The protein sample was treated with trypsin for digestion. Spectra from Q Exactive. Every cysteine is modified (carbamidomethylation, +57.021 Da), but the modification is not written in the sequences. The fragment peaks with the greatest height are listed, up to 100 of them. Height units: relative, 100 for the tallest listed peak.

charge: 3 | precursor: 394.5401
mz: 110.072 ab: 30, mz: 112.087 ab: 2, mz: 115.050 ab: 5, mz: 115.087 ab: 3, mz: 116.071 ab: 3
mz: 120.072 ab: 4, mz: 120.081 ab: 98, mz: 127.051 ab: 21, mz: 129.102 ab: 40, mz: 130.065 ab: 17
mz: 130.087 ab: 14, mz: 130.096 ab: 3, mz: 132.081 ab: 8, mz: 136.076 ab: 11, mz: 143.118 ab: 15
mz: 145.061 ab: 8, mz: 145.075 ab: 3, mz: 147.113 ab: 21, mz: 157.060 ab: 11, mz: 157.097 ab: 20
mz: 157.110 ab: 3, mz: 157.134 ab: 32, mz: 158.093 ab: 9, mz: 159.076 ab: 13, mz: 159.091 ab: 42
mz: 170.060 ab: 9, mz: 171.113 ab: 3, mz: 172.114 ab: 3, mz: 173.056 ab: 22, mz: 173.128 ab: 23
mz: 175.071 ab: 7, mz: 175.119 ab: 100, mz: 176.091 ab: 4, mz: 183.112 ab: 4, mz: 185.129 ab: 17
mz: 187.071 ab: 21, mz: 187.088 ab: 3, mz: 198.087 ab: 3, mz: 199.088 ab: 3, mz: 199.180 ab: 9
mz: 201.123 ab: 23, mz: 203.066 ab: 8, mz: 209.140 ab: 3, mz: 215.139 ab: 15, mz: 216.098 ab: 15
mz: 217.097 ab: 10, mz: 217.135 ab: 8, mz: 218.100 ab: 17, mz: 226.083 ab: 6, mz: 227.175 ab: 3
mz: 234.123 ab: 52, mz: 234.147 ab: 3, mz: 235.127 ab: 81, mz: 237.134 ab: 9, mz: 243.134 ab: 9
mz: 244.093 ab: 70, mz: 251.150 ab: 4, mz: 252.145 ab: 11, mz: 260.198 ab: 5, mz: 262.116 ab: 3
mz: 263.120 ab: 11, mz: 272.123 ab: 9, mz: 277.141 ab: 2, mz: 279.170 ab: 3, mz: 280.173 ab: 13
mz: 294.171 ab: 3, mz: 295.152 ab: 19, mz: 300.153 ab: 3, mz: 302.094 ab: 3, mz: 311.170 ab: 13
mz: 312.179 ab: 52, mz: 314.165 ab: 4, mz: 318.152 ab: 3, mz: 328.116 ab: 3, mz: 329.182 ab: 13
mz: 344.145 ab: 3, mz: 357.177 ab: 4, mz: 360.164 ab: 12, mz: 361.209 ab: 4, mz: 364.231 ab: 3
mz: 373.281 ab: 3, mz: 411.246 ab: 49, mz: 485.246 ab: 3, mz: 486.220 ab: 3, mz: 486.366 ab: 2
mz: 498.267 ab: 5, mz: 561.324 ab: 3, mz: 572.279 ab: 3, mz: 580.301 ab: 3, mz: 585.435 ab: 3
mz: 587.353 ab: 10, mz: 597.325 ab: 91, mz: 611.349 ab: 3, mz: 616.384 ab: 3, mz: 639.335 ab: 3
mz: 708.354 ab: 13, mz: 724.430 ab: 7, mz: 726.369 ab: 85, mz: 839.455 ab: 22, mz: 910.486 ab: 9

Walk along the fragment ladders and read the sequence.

For precursor m/z 394.5401 and charge 3+: neutral mass 1180.598 Da.

y-ion ladder, read starting at the C-terminus, from H2O plus a proton (19.018):
y1 175.119: +156.101 = R
y2 312.179: +137.060 = H
y3 411.246: +99.067 = V
y4 597.325: +186.079 = W
y5 726.369: +129.044 = E
y6 839.455: +113.086 = L/I
y7 910.486: +71.031 = A
From the last y ion to the intact peptide (MH+): 271.12 = a gap that may be D + R (this step gives no order)

For the b series, read from the N-terminus and start from a proton (1.007):
b? 157.097: +156.090 = a gap that may be R, or G + V (this step gives no order)
b? 272.123: +115.026 = D

These singly charged ions give only part of the sequence: <156.090>DALEWVHR. I and L are not distinguished.

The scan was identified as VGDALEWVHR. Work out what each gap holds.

VG weighs 156.090, for the gap of 156.090.
Calculated mass 1180.599 Da; observed 1180.598 Da.

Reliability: 0.99
Ions assigned:
* 110.07 = imm(H)
* 112.09 = imm(R-NH3)
* 129.10 = a2+
* 157.10 = b2+
* 157.11 = y1-H2O+
* 158.09 = y1-NH3+
* 159.09 = imm(W)
* 175.12 = y1+
* 244.09 = int GDA
* 272.12 = b3+
* 295.15 = y2-NH3+
* 300.15 = int DAL
* 312.18 = y2+
* 357.18 = int GDAL
* 411.25 = y3+
* 580.30 = y4-NH3+
* 597.33 = y4+
* 708.35 = y5-H2O+
* 726.37 = y5+
* 839.46 = y6+
* 910.49 = y7+